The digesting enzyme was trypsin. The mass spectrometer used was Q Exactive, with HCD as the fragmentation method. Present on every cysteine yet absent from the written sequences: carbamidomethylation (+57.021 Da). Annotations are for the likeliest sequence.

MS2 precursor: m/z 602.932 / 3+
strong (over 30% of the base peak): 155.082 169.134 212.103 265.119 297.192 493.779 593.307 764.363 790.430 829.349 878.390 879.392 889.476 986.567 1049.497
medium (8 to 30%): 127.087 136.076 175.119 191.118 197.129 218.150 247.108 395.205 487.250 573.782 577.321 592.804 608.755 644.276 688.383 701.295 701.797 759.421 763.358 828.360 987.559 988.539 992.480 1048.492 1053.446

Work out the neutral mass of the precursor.
Using (m/z − 1.00728) × 3, the mass is 1805.774 Da.

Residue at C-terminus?
Arginine (R).

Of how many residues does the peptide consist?
15 amino acid residues.

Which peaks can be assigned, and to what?
- y7+, 829.349
- a2+, 265.119
- y3+, 395.205
- immonium Y, 136.076
- y12++ isotope, 701.797
- y12++, 701.295
- y9+, 1053.446
- y10++, 608.755
- y4-NH3++, 247.108
- y11++, 644.276
- y1+, 175.119

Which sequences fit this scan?
1. EYINAYSHTMSDYGR [99%]

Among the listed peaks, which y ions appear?
y1, y3, y7, y9, y10, y11 and y12.